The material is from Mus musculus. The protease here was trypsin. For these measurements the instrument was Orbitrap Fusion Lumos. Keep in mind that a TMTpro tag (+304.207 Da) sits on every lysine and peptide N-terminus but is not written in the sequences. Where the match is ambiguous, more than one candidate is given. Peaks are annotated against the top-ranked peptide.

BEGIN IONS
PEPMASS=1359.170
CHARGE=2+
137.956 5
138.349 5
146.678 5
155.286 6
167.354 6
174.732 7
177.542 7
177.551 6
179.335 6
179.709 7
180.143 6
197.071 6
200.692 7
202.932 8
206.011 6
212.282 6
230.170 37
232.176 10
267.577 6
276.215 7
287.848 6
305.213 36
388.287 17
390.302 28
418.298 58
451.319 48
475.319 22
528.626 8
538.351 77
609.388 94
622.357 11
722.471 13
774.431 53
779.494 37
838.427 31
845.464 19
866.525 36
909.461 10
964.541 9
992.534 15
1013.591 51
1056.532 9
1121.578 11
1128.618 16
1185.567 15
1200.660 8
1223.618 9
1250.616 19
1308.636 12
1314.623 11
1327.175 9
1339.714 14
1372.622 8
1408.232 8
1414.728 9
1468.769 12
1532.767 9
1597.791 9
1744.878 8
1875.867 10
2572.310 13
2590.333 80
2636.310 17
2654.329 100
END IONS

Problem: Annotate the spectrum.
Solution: y1 +K = 451.319, y2 +S = 538.351, y3 +A = 609.388, y4 +I = 722.471, y5 +G = 779.494, y6 +S = 866.525, y7 +F = 1013.591, y8 +D = 1128.618, y12 = 1532.767, b1 +L = 418.298, b2 +G = 475.319, b3 +M(ox) = 622.357, b5 +TD = 838.427, b6 +A = 909.461, b7 +F = 1056.532, b8 +E = 1185.567, b9 +E = 1314.623, y11-CH4SO = 1339.714, y13-CH4SO = 1597.791, y14-CH4SO = 1744.878, b5-CH4SO = 774.431, b6-CH4SO = 845.464, b7-CH4SO = 992.534, b8-CH4SO = 1121.578, b9-CH4SO = 1250.616, a1 = 390.302, prec-CH4SO(2+) = 1327.175, tag ion = 305.213

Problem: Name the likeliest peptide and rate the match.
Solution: {"LGM(ox)TDAFEEGM(ox)ADFSGIASK": 0.99}

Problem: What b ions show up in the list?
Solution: b1, b2, b3, b5, b6, b7, b8 and b9.

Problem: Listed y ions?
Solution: y1, y2, y3, y4, y5, y6, y7, y8 and y12.

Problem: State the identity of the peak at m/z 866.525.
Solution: m/z 866.525 is due to y6, that is, the last 6 residues (SGIASK), charge 1+.

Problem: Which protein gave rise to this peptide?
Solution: NK13 (Serpinb6b, O08804), residues 291 to 310.